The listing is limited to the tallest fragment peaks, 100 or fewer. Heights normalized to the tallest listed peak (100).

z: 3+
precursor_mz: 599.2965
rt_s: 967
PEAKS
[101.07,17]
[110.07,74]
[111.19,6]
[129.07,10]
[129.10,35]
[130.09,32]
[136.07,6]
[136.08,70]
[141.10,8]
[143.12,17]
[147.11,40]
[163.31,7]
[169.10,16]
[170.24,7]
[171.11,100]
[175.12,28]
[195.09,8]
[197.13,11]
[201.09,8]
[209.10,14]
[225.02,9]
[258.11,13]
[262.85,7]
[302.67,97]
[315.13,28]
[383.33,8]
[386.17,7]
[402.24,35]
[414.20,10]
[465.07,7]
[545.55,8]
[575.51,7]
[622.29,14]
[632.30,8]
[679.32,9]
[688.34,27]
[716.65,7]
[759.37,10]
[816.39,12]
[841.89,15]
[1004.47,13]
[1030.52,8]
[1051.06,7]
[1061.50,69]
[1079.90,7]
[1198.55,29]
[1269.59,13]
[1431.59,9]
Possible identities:
  IGADAVAHGSTGAGNDQVR (prob. 0.99)
Formula: C72H118N26O28
Theoretical neutral mass: 1794.8609 Da
Mass error: +3.8 ppm
Neutral mass: 1794.868 Da
Order taken from the database: A3-V6, S10-T11, G14-D16, Q17-V18
What each peak is: 175.12: y1, 402.24: y3, 688.34: y6, 759.37: y7, 816.39: y8, 1004.47: y10, 1061.50: y11, 1198.55: y12, 1269.59: y13, 841.89: y18^2+, 171.11: b2, 143.12: a2, 129.07: GA internal, 195.09: HG internal, 209.10: AH internal, 258.11: ADA internal, 315.13: GADA internal, 101.07: imm. Q, 110.07: imm. H

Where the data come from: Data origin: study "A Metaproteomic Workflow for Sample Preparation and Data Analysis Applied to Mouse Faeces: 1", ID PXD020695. The sample: organism: mouse gut metagenome; material: faeces. The digesting enzyme was trypsin. Fragmentation was carried out by HCD, with Q Exactive HF as the instrument.